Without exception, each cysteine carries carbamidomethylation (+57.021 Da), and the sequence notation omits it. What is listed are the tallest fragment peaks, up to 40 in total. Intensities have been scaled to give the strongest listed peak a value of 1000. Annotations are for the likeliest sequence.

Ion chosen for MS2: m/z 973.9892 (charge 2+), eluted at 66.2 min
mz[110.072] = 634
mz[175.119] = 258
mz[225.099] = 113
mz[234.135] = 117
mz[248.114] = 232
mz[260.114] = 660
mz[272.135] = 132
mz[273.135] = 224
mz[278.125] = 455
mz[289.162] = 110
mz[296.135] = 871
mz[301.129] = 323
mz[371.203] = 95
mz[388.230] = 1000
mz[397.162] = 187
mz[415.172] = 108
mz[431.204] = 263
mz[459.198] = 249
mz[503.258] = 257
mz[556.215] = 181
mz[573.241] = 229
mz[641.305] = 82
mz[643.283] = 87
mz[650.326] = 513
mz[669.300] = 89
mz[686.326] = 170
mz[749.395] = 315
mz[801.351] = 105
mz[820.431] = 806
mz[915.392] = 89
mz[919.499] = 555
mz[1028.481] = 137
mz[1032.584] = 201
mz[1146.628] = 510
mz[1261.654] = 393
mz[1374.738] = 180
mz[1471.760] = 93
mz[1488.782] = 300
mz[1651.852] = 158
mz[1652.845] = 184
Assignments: 175.12 [y(1)+], 289.16 [y(2)+], 388.23 [y(3)+], 503.26 [y(4)+], 650.33 [y(5)+], 749.40 [y(6)+], 820.43 [y(7)+], 919.50 [y(8)+], 1032.58 [y(9)+], 1146.63 [y(10)+], 1261.65 [y(11)+], 1374.74 [y(12)+], 1488.78 [y(13)+], 1651.85 [y(14)+], 296.14 [b(3)+], 459.20 [b(4)+], 573.24 [b(5)+], 686.33 [b(6)+], 801.35 [b(7)+], 915.39 [b(8)+], 1028.48 [b(9)+], 272.14 [y(2)-NH3+], 371.20 [y(3)-NH3+], 1471.76 [y(13)-NH3+], 278.13 [b(3)-H2O+], 556.22 [b(5)-NH3+], 669.30 [b(6)-NH3+], 431.20 [a(4)+], 225.10 [int. SH], 273.14 [int. HY-CO], 301.13 [int. HY], 415.17 [int. HYN], 110.07 [imm. H], 1652.85 [y(14)+ isotope]
Suggested sequence: ASHYNLDNLVAVFDVNR
Certainty: 99%
Mods: none | Monoisotopic mass: 1945.9646 Da | Intensity explained: 88% | Bond coverage: 14 of 16 | Observed mass: 1945.964 Da

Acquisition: Species: Homo sapiens. Spectra were acquired by HCD fragmentation.